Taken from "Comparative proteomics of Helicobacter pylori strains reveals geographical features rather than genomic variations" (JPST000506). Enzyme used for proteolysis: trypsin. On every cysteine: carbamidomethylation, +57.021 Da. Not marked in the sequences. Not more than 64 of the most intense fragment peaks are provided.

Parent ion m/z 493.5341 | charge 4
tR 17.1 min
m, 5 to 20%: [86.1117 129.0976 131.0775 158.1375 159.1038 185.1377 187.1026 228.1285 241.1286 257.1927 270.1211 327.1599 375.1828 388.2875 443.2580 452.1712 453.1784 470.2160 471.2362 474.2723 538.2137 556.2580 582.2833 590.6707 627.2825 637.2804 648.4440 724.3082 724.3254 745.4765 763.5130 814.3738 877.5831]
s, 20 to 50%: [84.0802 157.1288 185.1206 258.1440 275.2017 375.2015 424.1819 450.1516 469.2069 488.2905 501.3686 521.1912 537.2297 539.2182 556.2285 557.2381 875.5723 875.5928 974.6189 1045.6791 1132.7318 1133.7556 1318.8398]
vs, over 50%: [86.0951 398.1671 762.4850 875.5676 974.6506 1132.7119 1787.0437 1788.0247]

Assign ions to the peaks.
immonium K-NH3 84.08; immonium L/I 86.10; ASV internal 258.14; LNF internal 375.20; y3 388.29; PGNE internal 398.17; PGNEA internal 469.21; VLNF internal 474.27; y4 501.37; b6 582.28; y5 648.44; y6 762.49; y7 875.57; y8 974.65; y9 1045.68; y10 1132.71

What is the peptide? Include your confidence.
AIPGNEASVSAVLNFLIKK [confident]

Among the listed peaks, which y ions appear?
y3, y4, y5, y6, y7, y8, y9 and y10.

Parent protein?
Ribonuclease J (rnj, P56185, Helicobacter pylori), residues 467 to 485.